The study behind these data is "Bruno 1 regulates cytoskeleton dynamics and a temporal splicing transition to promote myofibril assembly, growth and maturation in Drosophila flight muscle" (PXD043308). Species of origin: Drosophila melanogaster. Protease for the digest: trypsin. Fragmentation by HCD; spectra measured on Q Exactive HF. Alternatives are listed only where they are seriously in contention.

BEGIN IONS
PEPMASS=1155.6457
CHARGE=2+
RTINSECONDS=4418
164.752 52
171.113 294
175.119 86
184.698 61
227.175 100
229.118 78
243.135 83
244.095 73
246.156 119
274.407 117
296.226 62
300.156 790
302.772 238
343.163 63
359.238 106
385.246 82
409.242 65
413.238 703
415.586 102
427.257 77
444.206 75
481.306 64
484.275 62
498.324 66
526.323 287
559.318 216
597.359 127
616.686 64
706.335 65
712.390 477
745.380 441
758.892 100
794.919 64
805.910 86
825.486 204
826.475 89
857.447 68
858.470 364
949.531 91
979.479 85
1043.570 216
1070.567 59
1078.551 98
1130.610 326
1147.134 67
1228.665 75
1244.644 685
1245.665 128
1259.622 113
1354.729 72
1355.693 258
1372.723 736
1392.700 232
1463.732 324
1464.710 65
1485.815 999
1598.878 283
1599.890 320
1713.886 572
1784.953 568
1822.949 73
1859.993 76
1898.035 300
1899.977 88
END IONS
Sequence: AVEILADIIQNSK[+57.0215]LGEAEIAR (prob. 90%)
Molecular formula: C100H172N28O34
Theoretical neutral mass: 2309.2591 Da
Mass error: +7.7 ppm
Cleavages seen: 17 of 20
Observed mass: 2309.277 Da
Stretches of unproven order: A1-V2, G15-E16, A17-E18
Annotation: 175.119 [y1], 246.156 [y2], 359.238 [y3], 559.318 [y5], 745.380 [y7], 858.470 [y8], 1043.570 [y9], 1130.610 [y10], 1244.644 [y11], 1372.723 [y12], 1485.815 [y13], 1598.878 [y14], 1713.886 [y15], 857.447 [y15^2], 1784.953 [y16], 1898.035 [y17], 949.531 [y17^2], 1070.567 [y19^2], 171.113 [b2], 300.156 [b3], 413.238 [b4], 526.323 [b5], 597.359 [b6], 712.390 [b7], 825.486 [b8], 1354.729 [y12-H2O], 1355.693 [y12-NH3], 385.246 [a4], 1147.134 [precursor-NH3^2], 227.175 [internal IL], 229.118 [internal VE], 243.135 [internal EI], 427.257 [internal EILA], 1599.890 [y14+i]